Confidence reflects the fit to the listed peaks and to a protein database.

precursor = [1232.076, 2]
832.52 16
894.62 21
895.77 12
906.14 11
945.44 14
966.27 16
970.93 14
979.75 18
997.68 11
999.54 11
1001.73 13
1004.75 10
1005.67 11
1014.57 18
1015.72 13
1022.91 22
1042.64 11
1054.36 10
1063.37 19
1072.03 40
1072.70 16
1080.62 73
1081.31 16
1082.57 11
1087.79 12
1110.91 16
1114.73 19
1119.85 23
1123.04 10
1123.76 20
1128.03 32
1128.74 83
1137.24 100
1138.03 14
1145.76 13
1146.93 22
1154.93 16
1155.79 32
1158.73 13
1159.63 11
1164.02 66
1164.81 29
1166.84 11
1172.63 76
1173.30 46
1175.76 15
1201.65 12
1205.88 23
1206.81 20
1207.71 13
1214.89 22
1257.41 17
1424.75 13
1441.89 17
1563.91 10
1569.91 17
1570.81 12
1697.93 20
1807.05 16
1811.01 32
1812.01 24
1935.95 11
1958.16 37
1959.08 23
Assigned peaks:
m/z 1137.24: b20^2
m/z 1172.63: b21^2
m/z 1080.62: b19^2
m/z 1958.16: b17
m/z 1811.01: b16
m/z 1812.01: b16 M+1
m/z 1959.08: b17 M+1
m/z 894.62: y8
m/z 1697.93: b15
m/z 1206.81: y11
m/z 1014.57: b9
m/z 979.75: b17^2
m/z 1441.89: b13
m/z 1569.91: b14
m/z 1110.91: y20^2
m/z 1807.05: y16
m/z 1207.71: y11 M+1
m/z 1015.72: b9 M+1
m/z 1424.75: b13-17
m/z 1570.81: b14 M+1
m/z 895.77: y8 M+1
m/z 1935.95: y17
m/z 1005.67: y9-17
m/z 1563.91: y14
Top hit: NEVANEENNQDALQKLFSDIAT
Assignment confidence: 99%
Monoisotopic mass: 2462.1561 Da; Share of listed intensity explained: 43%; Species: Bacillus subtilis; Cleavage: one end was not made by the enzyme; Residues the ladder does not order: N1-E2, V3-N5, E7-N8, Q10-D11, A12-L13, S18-D19

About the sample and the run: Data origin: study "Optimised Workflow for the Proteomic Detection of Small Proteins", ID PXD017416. Species: Bacillus subtilis subsp. subtilis str. 168. The sample: strain: 168 trp+; material: cells (intracellular proteins); extract: Arg-C digest; method: LTQ Orbitrap Elite, CID. The method of fragmentation was CID. Fragment tolerance: 0.5 m/z.